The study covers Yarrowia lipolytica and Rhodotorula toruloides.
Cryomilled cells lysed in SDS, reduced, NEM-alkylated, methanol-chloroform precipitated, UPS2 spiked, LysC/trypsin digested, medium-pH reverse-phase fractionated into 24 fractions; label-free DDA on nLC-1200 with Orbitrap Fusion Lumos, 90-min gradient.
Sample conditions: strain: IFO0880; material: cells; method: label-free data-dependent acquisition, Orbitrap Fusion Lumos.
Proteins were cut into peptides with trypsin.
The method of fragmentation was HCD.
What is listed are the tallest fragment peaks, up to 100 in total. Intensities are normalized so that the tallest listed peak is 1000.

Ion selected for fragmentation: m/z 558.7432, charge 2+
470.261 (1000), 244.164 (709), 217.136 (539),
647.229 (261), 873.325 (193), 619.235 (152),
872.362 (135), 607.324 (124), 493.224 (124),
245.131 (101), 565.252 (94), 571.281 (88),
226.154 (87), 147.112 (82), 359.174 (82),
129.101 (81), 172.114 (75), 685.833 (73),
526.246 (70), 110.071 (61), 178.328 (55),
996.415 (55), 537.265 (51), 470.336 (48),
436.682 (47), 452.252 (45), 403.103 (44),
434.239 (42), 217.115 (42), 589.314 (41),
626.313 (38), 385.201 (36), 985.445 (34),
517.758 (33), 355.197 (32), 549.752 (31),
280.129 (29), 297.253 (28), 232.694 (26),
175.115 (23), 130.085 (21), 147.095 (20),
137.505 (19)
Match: MINC(triox)HPEPK
Conf.: fairly high
Calculated monoisotopic mass: 1115.4740 Da
Explained intensity: 80%
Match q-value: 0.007
Neutral mass: 1115.472 Da
Order not fixed by the main ion series: P6-E7
Peak assignments:
  470.261 y4
  244.164 y2
  217.136 a2
  647.229 b5
  873.325 b7
  619.235 a5
  872.362 y7
  607.324 y5
  493.224 y8^2
  245.131 b2
  226.154 y2-H2O
  147.112 y1
  359.174 b3
  129.101 y1-H2O
  110.071 Imm-H
  436.682 y7^2
  452.252 y4-H2O
  403.103 internal NC(triox)H
  589.314 y5-H2O
  985.445 y8
  355.197 y3-H2O
  130.085 y1-NH3